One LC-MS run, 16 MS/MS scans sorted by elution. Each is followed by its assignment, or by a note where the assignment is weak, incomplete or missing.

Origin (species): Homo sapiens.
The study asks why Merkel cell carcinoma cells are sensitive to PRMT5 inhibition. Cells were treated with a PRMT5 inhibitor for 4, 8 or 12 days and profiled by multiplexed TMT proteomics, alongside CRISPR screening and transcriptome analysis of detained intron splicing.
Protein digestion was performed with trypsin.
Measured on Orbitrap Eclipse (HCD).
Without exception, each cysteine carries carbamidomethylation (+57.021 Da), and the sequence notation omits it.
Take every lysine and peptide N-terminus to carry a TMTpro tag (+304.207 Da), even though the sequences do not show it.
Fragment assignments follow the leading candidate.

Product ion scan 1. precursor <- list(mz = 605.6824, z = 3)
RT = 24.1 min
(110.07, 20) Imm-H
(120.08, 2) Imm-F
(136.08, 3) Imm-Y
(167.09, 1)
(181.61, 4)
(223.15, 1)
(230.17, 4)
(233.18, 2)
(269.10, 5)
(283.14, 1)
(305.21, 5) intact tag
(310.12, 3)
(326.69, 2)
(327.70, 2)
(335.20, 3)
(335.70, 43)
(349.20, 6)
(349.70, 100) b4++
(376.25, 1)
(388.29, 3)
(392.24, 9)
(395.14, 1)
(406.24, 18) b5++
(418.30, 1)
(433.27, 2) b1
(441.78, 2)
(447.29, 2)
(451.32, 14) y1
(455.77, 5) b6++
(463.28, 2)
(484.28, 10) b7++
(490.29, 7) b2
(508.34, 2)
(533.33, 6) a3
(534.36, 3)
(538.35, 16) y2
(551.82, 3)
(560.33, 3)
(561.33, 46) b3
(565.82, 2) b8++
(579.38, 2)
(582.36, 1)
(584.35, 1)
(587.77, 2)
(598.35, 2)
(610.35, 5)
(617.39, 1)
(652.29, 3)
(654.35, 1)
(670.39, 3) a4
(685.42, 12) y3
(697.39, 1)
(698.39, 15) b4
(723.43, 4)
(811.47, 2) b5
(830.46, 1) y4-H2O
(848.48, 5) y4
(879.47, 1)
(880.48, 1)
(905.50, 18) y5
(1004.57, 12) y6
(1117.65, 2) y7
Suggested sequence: QGAHIVGYFSK (very high, 99%)
Modified residues: only the fixed ones
Molecular formula: C72[13C]14H133N17[15N]4O21
Error: -4.5 ppm
Explained intensity: 71%
Cleavages seen: 10 of 10
Order not fixed by the main ion series: none

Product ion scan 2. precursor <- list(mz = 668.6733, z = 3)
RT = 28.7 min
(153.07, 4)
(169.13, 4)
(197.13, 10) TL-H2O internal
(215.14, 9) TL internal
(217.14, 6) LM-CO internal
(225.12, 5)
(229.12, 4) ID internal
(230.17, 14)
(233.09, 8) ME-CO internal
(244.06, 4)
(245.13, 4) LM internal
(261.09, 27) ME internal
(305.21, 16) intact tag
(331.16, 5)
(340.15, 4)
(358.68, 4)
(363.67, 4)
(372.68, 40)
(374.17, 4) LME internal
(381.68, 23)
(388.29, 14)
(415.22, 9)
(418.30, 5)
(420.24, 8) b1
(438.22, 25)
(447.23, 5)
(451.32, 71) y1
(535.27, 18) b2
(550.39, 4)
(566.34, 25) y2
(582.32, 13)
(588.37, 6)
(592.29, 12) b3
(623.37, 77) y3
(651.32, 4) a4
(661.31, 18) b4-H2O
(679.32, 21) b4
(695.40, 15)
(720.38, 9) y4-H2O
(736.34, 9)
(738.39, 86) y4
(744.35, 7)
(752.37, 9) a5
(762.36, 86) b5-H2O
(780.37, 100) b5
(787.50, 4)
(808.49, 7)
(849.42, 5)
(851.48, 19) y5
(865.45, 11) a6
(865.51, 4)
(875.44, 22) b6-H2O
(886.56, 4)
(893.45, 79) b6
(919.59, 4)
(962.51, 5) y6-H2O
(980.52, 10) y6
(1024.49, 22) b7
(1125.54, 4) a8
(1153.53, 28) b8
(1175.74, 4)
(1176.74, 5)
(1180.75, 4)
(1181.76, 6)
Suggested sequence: DDGSTLMEIDGDK (very high, 99%)
Modified residues: only the fixed ones
Molecular formula: C71[13C]14H140N16[15N]4O32S
Error: -1.7 ppm
Explained intensity: 76%
Cleavages seen: 12 of 12
Order not fixed by the main ion series: none

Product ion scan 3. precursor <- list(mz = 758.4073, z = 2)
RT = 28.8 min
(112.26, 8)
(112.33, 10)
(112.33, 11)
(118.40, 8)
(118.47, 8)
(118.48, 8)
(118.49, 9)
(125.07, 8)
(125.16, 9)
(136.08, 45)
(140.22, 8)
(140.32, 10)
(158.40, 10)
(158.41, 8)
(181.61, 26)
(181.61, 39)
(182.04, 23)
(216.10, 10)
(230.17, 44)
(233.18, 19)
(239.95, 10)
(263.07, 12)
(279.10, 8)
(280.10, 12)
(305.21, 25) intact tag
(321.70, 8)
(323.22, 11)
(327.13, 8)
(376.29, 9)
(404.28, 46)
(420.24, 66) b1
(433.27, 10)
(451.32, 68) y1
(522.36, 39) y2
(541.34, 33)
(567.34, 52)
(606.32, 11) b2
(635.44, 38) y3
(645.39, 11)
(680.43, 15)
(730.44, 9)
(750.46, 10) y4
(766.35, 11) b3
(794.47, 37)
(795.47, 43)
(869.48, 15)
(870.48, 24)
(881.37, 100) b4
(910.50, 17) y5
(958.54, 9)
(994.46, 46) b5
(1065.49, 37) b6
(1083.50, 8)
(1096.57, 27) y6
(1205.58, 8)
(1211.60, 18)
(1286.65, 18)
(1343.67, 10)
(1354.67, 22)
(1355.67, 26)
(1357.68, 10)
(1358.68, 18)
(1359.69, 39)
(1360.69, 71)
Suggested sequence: DWCDLAK (very high, 99%)
Modified residues: only the fixed ones
Molecular formula: C55[13C]14H108N12[15N]4O19S
Error: -3.2 ppm
Explained intensity: 34%
Cleavages seen: 6 of 6
Order not fixed by the main ion series: none

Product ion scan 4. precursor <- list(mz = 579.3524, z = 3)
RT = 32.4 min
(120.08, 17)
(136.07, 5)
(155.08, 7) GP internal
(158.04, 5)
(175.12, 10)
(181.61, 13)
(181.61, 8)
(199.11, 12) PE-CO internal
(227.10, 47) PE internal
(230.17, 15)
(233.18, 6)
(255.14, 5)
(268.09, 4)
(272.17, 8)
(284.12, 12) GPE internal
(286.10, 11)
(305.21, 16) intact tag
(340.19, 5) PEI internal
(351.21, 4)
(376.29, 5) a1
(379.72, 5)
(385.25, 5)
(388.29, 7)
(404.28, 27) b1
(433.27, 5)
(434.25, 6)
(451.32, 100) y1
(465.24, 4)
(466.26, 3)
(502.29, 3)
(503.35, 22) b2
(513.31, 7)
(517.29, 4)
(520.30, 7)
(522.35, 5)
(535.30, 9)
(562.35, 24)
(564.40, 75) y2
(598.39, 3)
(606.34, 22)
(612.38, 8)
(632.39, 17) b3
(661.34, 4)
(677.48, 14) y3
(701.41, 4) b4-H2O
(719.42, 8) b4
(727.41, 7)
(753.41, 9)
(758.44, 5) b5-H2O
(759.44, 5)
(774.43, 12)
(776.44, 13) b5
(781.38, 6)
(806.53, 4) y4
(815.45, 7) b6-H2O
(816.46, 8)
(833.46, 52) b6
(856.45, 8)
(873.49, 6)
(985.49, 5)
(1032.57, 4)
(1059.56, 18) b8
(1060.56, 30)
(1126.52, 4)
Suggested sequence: VVESGGPEILK (very high, 99%)
Modified residues: only the fixed ones
Molecular formula: C66[13C]14H136N14[15N]4O23
Error: -1.3 ppm
Explained intensity: 58%
Cleavages seen: 10 of 10
Order not fixed by the main ion series: none

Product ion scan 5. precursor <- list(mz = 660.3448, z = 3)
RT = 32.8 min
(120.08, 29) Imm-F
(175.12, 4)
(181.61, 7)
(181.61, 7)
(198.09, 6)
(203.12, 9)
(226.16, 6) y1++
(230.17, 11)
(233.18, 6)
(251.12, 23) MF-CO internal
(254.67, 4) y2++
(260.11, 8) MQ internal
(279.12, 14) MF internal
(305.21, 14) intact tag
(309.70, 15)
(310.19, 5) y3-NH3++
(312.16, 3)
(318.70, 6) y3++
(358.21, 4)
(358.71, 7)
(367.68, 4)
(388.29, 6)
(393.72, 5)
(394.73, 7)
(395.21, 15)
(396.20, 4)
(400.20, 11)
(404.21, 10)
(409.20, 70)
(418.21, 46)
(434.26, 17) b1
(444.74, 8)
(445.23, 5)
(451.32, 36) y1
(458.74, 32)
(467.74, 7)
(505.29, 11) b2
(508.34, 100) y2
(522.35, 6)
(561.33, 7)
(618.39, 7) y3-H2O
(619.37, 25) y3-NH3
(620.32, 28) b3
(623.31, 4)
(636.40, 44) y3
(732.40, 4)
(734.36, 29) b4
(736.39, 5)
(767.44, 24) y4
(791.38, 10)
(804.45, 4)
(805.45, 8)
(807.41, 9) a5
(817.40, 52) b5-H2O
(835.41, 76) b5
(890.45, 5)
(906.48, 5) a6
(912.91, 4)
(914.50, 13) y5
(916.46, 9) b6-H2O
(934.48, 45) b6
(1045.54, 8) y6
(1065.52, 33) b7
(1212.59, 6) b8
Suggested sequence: EADNTVMFMQGK (very high, 99%)
Modified residues: only the fixed ones
Molecular formula: C73[13C]14H141N17[15N]4O26S2
Error: -1.2 ppm
Explained intensity: 65%
Cleavages seen: 11 of 11
Order not fixed by the main ion series: none

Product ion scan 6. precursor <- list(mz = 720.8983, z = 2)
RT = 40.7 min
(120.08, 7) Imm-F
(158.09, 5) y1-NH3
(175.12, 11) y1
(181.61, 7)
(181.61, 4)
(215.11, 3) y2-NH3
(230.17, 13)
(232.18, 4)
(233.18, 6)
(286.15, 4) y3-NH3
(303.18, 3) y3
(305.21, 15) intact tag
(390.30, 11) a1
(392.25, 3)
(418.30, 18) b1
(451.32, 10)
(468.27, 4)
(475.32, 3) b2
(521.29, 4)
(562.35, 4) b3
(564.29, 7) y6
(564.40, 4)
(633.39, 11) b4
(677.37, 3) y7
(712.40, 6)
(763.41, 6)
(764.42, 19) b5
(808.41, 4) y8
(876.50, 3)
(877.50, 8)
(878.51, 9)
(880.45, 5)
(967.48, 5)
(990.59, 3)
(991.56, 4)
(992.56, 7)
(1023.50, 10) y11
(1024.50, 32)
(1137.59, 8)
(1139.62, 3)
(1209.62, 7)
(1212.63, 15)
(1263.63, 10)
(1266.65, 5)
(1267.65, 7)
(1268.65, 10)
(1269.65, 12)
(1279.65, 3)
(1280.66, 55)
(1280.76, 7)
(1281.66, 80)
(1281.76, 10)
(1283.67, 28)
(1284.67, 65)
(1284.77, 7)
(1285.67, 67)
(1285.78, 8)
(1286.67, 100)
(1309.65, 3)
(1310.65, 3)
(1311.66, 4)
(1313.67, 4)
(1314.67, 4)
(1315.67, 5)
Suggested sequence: LGSAMIGGFAGR (very high, 99%)
Modified residues: only the fixed ones
Molecular formula: C57[13C]7H106N16[15N]2O17S
Error: -4.1 ppm
Explained intensity: 17%
Cleavages seen: 8 of 11
Order not fixed by the main ion series: G7-F9, A10-G11

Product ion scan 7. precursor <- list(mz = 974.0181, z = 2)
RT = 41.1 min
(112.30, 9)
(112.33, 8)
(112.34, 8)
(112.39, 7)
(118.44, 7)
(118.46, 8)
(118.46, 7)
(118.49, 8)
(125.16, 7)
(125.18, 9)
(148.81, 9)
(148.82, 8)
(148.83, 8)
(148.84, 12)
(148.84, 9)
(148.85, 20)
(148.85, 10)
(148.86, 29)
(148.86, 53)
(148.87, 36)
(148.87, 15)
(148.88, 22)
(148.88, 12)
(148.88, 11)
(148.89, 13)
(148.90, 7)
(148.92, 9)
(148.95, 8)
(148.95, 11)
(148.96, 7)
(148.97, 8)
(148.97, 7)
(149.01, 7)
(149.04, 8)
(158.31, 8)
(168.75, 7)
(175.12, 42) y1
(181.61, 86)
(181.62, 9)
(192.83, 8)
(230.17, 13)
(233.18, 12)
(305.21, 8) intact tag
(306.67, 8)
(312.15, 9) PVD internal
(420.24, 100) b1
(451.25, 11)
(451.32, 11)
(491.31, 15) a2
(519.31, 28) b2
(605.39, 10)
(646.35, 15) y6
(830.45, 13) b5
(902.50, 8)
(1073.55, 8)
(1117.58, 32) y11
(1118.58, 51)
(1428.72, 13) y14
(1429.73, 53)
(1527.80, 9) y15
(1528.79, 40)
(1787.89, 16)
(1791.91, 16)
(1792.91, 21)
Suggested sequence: DVPVDAVATEAATIDR (high, 90%)
Modified residues: only the fixed ones
Molecular formula: C77[13C]7H140N20[15N]2O30
Error: -3.3 ppm
Explained intensity: 26%
Cleavages seen: 5 of 15
Order not fixed by the main ion series: P3-D5, A6-E10, A11-D15

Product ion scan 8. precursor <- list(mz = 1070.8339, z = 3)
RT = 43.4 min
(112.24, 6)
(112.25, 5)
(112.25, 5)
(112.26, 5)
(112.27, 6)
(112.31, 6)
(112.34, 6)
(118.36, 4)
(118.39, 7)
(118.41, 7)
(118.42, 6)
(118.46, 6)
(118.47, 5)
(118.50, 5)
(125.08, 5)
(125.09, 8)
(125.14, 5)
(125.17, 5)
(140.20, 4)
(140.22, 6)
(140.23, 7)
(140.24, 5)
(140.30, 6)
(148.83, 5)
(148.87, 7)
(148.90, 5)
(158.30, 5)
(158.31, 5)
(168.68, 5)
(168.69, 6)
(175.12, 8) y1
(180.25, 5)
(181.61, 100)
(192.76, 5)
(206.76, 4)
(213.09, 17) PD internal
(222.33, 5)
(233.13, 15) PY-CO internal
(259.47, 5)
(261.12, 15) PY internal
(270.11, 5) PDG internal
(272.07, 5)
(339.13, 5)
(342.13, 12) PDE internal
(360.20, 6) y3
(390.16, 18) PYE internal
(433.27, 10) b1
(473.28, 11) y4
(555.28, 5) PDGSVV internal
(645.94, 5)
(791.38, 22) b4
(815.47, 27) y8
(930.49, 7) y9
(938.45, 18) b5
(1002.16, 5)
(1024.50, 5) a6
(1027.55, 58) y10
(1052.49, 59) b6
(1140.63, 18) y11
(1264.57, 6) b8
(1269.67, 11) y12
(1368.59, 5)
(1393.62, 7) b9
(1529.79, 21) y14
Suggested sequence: QENDFNPDECQPYELPDGSVVINAR (very high, 99%)
Modified residues: only the fixed ones
Molecular formula: C131[13C]7H209N35[15N]2O49S
Error: -3.0 ppm
Explained intensity: 55%
Cleavages seen: 15 of 24
Order not fixed by the main ion series: E2-D4, P7-D8, C10-Q11, P12-Y13, G18-V21, N23-A24

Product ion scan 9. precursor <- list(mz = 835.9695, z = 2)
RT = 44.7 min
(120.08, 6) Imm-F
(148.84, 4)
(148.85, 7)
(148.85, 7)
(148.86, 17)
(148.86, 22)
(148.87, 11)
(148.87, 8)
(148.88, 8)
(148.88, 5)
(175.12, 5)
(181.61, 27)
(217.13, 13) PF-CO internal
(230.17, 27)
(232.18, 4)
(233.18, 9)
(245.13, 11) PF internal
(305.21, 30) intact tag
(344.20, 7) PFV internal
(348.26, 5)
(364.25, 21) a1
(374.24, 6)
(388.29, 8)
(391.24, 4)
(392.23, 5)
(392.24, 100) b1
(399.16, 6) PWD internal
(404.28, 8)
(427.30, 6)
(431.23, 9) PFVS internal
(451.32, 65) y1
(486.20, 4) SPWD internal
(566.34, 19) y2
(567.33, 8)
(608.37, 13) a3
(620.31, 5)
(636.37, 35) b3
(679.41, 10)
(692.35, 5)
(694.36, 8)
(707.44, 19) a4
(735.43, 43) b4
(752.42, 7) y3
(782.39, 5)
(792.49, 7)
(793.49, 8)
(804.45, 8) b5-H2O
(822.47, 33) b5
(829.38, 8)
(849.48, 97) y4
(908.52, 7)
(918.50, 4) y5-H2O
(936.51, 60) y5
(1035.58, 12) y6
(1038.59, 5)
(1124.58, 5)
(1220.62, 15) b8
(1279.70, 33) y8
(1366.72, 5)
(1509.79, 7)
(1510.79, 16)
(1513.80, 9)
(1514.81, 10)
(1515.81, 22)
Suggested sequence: SPFVSPWDK (very high, 99%)
Modified residues: only the fixed ones
Molecular formula: C67[13C]14H121N13[15N]4O20
Error: -4.8 ppm
Explained intensity: 65%
Cleavages seen: 7 of 8
Order not fixed by the main ion series: P2-F3

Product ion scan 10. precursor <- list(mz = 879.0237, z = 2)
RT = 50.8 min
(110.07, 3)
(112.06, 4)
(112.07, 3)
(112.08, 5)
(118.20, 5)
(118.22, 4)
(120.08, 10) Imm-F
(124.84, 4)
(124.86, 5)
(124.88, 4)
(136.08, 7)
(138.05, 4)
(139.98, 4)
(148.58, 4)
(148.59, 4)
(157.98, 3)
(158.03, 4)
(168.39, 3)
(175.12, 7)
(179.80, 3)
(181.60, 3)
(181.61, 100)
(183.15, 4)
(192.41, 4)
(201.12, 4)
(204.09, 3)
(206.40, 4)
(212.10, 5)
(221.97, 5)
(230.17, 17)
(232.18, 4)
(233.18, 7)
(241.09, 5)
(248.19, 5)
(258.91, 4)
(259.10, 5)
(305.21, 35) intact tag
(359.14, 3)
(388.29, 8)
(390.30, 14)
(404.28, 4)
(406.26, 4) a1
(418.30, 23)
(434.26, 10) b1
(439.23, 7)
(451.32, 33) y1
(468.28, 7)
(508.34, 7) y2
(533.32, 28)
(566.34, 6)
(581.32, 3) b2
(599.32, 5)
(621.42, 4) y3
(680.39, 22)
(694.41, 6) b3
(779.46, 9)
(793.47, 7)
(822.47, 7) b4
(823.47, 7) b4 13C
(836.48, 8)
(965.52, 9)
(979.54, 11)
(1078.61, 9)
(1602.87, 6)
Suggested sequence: EFLQINSLGK (high, 90%)
Modified residues: only the fixed ones
Molecular formula: C68[13C]14H135N15[15N]4O22
Error: -2.9 ppm
Explained intensity: 22%
Cleavages seen: 7 of 9
Order not fixed by the main ion series: I5-S7
Likely also present: IDFVGELNDK [z=2] - b2 533.32, y2 566.34, b3 680.39, b4 779.46, y4 793.47, b5 836.48, b6 965.52, y6 979.54, b7 1078.61

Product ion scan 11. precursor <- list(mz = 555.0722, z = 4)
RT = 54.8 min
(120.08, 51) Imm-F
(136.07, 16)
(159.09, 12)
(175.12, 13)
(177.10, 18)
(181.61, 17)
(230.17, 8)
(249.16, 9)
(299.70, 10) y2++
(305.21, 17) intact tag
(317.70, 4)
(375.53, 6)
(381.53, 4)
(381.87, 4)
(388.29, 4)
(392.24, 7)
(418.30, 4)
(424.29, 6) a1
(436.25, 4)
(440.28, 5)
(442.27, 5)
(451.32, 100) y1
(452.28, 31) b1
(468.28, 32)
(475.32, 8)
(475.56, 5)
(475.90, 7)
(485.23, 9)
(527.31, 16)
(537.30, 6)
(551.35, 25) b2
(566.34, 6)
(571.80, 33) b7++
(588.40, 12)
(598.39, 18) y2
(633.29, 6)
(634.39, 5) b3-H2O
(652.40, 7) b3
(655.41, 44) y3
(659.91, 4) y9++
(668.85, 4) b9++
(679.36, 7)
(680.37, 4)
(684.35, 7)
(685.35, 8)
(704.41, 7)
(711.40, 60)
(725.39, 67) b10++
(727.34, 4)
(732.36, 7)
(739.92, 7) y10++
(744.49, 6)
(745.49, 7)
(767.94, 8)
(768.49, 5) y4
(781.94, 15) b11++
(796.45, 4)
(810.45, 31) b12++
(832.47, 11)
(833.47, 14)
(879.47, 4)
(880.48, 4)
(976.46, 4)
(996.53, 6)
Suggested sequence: FVTSCSRPPLLGFK (very high, 99%)
Modified residues: only the fixed ones
Molecular formula: C90[13C]14H167N21[15N]4O25S
Error: -1.8 ppm
Explained intensity: 53%
Cleavages seen: 11 of 13
Order not fixed by the main ion series: S6-R7

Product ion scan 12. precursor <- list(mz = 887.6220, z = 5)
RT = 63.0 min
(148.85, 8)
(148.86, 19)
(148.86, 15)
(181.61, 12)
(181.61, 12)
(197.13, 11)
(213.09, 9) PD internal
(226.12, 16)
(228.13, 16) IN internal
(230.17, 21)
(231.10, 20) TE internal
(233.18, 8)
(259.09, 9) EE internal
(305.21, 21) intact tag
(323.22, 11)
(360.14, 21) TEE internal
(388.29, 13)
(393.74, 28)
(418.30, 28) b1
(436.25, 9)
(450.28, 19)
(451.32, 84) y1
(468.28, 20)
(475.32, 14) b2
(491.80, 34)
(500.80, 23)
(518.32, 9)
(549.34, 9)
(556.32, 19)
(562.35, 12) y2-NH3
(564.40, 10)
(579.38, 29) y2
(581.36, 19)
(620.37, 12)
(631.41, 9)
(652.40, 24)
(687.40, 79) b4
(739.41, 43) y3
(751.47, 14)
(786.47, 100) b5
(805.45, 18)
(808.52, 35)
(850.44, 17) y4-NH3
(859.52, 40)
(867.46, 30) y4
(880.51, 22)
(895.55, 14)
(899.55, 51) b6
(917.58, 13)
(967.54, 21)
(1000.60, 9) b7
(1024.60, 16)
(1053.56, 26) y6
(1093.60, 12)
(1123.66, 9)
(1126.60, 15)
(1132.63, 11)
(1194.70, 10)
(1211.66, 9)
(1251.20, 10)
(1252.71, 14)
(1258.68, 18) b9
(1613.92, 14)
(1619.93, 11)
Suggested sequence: LGPDVITEEINIDDEDSTTDTDGAAETCVSVQCQK (high, 90%)
Modified residues: only the fixed ones
Molecular formula: C170[13C]14H299N43[15N]4O74S2
Error: -3.0 ppm
Explained intensity: 48%
Cleavages seen: 12 of 34
Order not fixed by the main ion series: P3-D4, I10-V29, S30-V31

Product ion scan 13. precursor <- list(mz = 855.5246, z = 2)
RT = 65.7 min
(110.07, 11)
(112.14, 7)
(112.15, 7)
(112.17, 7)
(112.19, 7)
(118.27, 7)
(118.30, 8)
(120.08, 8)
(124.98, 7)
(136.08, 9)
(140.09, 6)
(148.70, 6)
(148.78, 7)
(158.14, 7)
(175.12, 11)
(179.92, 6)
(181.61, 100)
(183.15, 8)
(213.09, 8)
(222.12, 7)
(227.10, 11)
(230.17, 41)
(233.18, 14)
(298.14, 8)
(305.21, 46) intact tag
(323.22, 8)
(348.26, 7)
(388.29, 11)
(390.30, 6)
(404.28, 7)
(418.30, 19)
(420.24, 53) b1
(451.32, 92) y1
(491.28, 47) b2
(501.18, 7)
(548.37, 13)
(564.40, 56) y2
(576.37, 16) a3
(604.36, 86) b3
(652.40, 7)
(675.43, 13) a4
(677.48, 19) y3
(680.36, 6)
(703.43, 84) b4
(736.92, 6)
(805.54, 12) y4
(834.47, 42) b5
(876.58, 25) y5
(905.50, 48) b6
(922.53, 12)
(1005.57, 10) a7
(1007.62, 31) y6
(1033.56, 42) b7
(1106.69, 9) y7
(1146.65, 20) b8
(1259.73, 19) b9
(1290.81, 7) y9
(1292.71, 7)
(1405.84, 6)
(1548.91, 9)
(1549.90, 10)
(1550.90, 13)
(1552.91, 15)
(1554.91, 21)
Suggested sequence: DALVMAQILK (very high, 99%)
Modified residues: only the fixed ones
Molecular formula: C65[13C]14H138N14[15N]4O20S
Error: -3.5 ppm
Explained intensity: 60%
Cleavages seen: 9 of 9
Order not fixed by the main ion series: none

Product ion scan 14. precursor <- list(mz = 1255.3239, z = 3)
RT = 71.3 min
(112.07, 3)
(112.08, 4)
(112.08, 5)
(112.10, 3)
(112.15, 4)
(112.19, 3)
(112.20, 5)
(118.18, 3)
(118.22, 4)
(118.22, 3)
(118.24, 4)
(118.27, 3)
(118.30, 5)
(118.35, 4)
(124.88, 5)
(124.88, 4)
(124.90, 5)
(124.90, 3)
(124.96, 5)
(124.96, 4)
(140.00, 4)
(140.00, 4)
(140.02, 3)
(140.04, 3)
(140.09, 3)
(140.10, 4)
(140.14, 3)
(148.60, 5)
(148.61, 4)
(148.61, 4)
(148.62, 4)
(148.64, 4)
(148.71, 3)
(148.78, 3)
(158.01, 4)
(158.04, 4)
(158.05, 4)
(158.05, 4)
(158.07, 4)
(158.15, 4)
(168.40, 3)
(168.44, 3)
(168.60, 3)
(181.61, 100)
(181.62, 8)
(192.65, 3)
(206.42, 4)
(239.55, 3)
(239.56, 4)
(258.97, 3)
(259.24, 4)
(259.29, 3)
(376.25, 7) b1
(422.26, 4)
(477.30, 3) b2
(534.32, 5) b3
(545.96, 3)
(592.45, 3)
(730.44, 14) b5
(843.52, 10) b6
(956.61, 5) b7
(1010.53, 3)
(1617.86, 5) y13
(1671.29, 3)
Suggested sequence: ATGPVLISTADFEGPMPSAPPEAESPLASTSK (low, 60%)

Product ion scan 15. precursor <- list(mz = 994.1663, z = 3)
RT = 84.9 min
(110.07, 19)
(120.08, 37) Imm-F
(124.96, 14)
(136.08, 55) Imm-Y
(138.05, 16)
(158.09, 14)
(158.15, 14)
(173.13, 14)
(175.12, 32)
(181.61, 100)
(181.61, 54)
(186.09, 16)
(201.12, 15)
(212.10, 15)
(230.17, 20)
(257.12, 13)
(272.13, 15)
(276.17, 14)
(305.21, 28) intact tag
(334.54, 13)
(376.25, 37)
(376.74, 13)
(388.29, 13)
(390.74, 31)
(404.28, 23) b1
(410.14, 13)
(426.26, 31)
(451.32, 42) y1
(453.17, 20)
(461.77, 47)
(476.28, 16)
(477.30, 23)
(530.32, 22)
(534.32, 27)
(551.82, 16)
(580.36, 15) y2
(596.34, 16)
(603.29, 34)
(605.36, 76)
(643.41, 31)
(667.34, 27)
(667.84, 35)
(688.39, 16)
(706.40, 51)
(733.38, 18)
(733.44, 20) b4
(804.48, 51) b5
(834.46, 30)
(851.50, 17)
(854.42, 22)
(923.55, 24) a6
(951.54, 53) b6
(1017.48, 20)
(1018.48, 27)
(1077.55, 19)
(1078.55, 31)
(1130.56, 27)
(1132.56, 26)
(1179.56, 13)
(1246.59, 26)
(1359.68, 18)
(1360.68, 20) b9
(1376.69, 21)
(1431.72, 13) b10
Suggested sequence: VTIDAFYMDAYEVSNTEFEK (high, 90%)
Modified residues: only the fixed ones
Molecular formula: C123[13C]14H204N24[15N]4O43S
Error: +2.1 ppm
Explained intensity: 23%
Cleavages seen: 8 of 19
Order not fixed by the main ion series: T2-D4, Y7-D9, Y11-F18

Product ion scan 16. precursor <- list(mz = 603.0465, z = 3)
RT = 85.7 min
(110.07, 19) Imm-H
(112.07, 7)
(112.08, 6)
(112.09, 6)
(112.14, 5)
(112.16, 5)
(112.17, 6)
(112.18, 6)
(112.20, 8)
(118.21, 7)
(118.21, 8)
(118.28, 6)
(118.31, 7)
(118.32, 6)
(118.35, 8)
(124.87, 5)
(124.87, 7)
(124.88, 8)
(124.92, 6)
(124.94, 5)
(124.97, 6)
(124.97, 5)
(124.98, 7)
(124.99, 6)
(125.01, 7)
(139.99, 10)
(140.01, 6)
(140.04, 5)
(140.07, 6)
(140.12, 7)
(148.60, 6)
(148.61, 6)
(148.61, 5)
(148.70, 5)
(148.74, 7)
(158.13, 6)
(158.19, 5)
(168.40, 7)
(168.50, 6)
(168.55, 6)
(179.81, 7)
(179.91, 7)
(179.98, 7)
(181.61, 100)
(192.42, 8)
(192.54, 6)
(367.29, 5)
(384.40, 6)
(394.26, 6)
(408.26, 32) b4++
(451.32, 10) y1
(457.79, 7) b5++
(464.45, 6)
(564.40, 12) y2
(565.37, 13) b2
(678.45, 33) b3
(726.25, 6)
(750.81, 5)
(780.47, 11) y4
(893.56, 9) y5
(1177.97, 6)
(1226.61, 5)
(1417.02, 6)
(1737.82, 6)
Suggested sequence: IFLHVLSELK (very high, 99%)
Modified residues: only the fixed ones
Molecular formula: C74[13C]14H145N15[15N]4O20
Error: -4.8 ppm
Explained intensity: 25%
Cleavages seen: 7 of 9
Order not fixed by the main ion series: I1-F2, S7-E8